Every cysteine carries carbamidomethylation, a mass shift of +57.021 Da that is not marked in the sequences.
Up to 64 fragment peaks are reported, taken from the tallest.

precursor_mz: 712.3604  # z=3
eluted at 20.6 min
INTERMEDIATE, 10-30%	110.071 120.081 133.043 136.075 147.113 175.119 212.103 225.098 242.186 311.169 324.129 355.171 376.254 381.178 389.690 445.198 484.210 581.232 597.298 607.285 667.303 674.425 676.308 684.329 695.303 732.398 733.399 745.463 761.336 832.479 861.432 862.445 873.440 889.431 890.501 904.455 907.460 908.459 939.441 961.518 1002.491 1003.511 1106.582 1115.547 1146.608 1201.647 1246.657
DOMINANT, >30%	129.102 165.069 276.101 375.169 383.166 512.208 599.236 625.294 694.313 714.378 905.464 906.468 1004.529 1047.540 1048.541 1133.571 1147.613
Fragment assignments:
m/z 147.113: y1 +K
m/z 376.254: y3 +TK
m/z 674.425: y6 +ANL
m/z 745.463: y7 +A
m/z 832.479: y8 +S
m/z 1004.529: y10 +DG
m/z 1133.571: y11 +E
m/z 1246.657: y12 +L
m/z 242.186: b2 +LK
m/z 761.336: b6
m/z 381.178: b6^2+
m/z 1002.491: b8 +QL
m/z 129.102: y1-H2O
Proposed sequence: LKDM[Oxidation]EQQLEDGSAANLTKK
Confidence: almost certain, 99%
Not ruled out: none close
Chemical formula: C88H151N25O34S | Calculated mass: 2134.0576 Da | Precursor mass error: +0.8 ppm | Intensity explained: 21% | Bond coverage: 10 of 18 | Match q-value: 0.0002 | Precursor neutral mass: 2134.059 Da | Residues whose order the peaks leave open: L1-K2, D3-Q6, D10-G11, A14-L16, T17-K18

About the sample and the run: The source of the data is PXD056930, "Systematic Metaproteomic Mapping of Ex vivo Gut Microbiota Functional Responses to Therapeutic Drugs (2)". Experimental condition: organism: human gut metagenome; material: feces (ex vivo cultured gut microbiota). The protein sample was treated with trypsin for digestion. Precursors were fragmented using HCD; instrument: Orbitrap Exploris 480.